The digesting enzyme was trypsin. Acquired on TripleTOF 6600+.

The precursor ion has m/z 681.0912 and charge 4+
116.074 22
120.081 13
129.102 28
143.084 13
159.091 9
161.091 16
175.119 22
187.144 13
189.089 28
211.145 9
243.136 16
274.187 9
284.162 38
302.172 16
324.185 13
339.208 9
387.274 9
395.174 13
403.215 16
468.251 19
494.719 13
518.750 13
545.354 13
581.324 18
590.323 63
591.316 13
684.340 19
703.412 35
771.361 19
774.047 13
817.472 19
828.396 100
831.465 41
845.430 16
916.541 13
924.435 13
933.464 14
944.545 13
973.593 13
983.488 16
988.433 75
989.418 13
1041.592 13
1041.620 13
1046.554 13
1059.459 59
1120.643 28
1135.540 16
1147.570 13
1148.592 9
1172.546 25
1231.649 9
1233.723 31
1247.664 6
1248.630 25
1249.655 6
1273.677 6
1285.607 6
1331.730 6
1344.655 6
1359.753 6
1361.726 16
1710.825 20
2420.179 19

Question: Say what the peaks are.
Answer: 175.12 -> y1, 274.19 -> y2, 684.34 -> y6, 771.36 -> y7, 828.40 -> y8, 988.43 -> y9, 494.72 -> y9^2, 1059.46 -> y10, 1172.55 -> y11, 1285.61 -> y12, 1710.83 -> y16, 924.44 -> y17^2, 2420.18 -> y22, 189.09 -> b2, 302.17 -> b3, 403.22 -> b4, 284.16 -> b3-H2O, 161.09 -> a2, 159.09 -> imm. W

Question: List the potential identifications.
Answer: STITTIAWHPNDVLLAC[Carbamidomethyl]GSTDGHVR
Chance of being right: 0.99
Probably mixed in: ELVAGNVSGSSPLQISTNLR, 3+, precursor 681.37. Ions: 243.14 -> b2, 590.32 -> y5, 703.41 -> y6, 831.47 -> y7, 944.55 -> y8